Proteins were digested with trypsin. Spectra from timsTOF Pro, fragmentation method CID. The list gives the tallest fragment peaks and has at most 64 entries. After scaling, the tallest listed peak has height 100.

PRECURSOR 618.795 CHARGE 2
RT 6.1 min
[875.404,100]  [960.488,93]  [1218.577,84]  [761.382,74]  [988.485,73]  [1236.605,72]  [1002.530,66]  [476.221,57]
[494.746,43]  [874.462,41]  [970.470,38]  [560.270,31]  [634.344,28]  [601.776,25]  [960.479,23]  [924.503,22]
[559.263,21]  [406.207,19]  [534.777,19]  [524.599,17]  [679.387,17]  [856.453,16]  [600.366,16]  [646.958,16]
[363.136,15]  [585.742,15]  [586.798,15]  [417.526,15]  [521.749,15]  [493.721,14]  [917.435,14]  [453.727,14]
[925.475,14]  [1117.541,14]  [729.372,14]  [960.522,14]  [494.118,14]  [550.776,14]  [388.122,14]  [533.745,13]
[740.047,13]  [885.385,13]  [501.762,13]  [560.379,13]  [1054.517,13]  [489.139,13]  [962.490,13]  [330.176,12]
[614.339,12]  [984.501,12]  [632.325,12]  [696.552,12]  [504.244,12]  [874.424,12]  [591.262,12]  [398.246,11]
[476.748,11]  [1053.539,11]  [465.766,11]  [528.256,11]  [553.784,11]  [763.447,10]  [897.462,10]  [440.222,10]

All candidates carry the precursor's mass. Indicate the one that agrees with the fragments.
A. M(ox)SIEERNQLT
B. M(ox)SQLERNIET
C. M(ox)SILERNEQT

Best fit: B
The counts of b and y ions that match are 4 for A, 12 for B and 4 for C.

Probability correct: 0.99
Fragment ions:
y5	632.325
y6	761.382
y7	874.462
y8	1002.530
y8^2+	501.762
b3	363.136
b4	476.221
b7	875.404
b8	988.485
b8^2+	494.746
b9	1117.541
b9^2+	559.263
y7-18	856.453
y8-18	984.501
b8-18	970.470
a8	960.488
precursor-64^2+	586.798